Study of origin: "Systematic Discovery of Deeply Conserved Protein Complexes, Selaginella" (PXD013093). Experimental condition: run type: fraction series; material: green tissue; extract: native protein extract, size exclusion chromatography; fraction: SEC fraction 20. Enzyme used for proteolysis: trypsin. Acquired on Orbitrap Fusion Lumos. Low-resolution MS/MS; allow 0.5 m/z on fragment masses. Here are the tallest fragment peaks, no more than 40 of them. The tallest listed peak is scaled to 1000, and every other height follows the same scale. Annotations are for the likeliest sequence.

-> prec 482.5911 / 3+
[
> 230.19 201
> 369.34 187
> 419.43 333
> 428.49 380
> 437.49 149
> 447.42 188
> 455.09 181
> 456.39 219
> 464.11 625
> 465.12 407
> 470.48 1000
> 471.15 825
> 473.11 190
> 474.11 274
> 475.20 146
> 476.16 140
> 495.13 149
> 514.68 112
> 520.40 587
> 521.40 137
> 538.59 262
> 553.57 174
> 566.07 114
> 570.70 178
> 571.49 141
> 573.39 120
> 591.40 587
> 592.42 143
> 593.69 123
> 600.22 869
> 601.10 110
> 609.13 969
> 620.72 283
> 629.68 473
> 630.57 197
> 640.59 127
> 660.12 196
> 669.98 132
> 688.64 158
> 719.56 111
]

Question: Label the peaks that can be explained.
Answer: b2 = 230.19 | y3 = 419.43 | b8(2+) = 428.49 | y8(2+) = 447.42 | b9-18(2+) = 455.09 | b9(2+) = 464.11 | b10(2+) = 514.68 | y4 = 520.40 | y4+i = 521.40 | b5 = 553.57 | y5-18 = 573.39 | y5 = 591.40 | y5+i = 592.42 | y11(2+) = 609.13 | b6 = 640.59 | y6 = 719.56

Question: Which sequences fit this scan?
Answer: TKPLLSSQATEDR [99%]

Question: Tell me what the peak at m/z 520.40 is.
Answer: m/z 520.40 is assigned as y4, that is, the last 4 residues (TEDR), charge 1+.

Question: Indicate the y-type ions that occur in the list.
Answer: y3, y4, y5, y6, y8 and y11.